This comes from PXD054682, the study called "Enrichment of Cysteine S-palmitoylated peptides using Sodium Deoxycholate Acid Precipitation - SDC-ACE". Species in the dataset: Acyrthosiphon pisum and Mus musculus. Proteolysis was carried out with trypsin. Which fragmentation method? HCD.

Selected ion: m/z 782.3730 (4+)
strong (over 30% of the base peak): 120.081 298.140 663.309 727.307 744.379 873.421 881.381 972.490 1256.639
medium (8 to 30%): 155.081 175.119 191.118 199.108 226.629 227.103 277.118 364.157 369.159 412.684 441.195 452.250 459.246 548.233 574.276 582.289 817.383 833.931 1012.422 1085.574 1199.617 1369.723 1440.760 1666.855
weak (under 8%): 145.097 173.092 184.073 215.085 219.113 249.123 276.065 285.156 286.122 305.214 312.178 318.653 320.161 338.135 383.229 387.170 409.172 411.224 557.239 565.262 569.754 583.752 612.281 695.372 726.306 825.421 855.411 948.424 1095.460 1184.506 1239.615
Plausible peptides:
  (tmtpro)-M(ox)C(cam)DPGMTAFEPEALGNLVEGLDFHR (confidence 99%)
Error: +1.5 ppm
Backbone bonds with an ion: 19 of 24
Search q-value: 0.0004
Source protein: Calcium/calmodulin-dependent protein kinase type II subunit alpha (Camk2a, P11798)
Measured neutral mass: 3125.463 Da
Residues whose order the peaks leave open: P4-G5, T7-A8, F9-E10, P11-E12, G20-L21
Assigned peaks: 175.119 [y1]; 312.178 [y2]; 459.246 [y3]; 574.276 [y4]; 744.379 [y6]; 873.421 [y7]; 972.490 [y8]; 1085.574 [y9]; 1199.617 [y10]; 1256.639 [y11]; 1369.723 [y12]; 1440.760 [y13]; 1666.855 [y15]; 833.931 [y15++]; 452.250 [b1]; 612.281 [b2]; 727.307 [b3]; 881.381 [b5]; 1012.422 [b6]; 1184.506 [b8]; 855.411 [y7-H2O]; 1239.615 [y11-NH3]; 825.421 [y15-NH3++]; 663.309 [b3-CH4SO]; 817.383 [b5-CH4SO]; 948.424 [b6-CH4SO]; 1095.460 [b7-H2O]; 145.097 [internal-TA-CO]; 155.081 [internal-PG]; 173.092 [internal-TA]; 191.118 [internal-AF-CO]; 199.108 [internal-EP-CO]; 219.113 [internal-AF]; 227.103 [internal-EP]; 249.123 [internal-FE-CO]; 276.065 [internal-C(cam)D]; 277.118 [internal-FE]; 285.156 [internal-LGN]; 286.122 [internal-PGM]; 298.140 [internal-PEA]; 320.161 [internal-TAF]; 387.170 [internal-PGMT]; 411.224 [internal-PEAL]; 582.289 [internal-PEALGN]; 120.081 [imm(F)]; 305.214 [intact tag]